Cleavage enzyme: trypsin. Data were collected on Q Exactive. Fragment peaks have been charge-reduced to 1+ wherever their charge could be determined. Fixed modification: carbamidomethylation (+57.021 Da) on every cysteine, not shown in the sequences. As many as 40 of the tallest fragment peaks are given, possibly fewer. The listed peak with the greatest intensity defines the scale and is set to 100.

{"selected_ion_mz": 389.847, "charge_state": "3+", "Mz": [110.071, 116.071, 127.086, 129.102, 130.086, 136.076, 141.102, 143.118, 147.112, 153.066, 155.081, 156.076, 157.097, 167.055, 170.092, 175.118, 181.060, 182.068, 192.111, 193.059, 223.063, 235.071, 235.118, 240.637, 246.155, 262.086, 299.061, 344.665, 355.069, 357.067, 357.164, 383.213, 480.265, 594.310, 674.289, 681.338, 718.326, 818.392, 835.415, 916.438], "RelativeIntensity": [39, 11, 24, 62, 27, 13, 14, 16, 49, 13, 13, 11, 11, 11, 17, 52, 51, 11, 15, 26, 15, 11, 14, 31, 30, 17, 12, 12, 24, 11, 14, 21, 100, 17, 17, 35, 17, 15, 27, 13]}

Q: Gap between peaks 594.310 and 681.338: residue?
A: It works out to 87.028, which fits serine (S) (residue mass 87.032).

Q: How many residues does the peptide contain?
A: Its length is 11 residues.

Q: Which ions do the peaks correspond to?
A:
175.118,y1
246.155,y2
383.213,y3
192.111,y3^2
480.265,y4
240.637,y4^2
594.310,y5
681.338,y6
835.415,y8
262.086,b2
818.392,y8-NH3
127.086,GP-CO internal
155.081,GP internal
235.118,PH internal
110.071,H immonium

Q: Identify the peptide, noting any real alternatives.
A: {"NM(+15.99)AGPSNPHAR": "confident, 99%"}